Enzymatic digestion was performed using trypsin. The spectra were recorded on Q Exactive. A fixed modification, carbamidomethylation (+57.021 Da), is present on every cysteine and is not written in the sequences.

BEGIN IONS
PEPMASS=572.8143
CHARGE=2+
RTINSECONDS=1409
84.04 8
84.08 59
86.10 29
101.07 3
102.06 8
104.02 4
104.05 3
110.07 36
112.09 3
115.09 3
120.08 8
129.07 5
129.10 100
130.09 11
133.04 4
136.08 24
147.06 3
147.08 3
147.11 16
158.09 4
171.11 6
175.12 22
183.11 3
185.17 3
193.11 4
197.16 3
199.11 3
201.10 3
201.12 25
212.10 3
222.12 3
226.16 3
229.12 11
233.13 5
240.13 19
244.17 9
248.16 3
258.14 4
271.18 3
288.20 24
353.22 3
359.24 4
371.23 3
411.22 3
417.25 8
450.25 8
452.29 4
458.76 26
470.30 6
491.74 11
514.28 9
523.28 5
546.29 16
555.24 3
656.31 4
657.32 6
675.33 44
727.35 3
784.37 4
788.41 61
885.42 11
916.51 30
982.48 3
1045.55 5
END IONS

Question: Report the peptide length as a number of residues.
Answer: A total of 9 residues.

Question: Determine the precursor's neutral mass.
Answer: In daltons, 1143.614, from (m/z − 1.00728) × 2.

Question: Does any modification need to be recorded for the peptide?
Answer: No.

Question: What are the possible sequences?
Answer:
- VEKLEEELR (prob. 0.99)

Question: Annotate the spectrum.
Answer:
- 84.04: imm(E-18)
- 84.08: imm(K-17)
- 86.10: imm(L/I)
- 102.06: imm(E)
- 112.09: imm(R-17)
- 158.09: y1-17
- 175.12: y1
- 201.12: a2
- 229.12: b2
- 240.13: EK-18 internal
- 258.14: EK internal
- 271.18: y2-17
- 288.20: y2
- 353.22: EKL-18 internal
- 371.23: EKL internal
- 417.25: y3
- 450.25: y7-17^2
- 452.29: b4-18
- 458.76: y7^2
- 470.30: b4
- 514.28: y8-18^2
- 523.28: y8^2
- 546.29: y4
- 657.32: y5-18
- 675.33: y5
- 788.41: y6
- 916.51: y7
- 1045.55: y8

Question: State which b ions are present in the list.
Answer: b2 and b4.

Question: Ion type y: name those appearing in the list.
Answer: y1, y2, y3, y4, y5, y6, y7 and y8.

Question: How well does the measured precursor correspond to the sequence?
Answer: m/z (calc) = 572.8141; error = +0.4 ppm.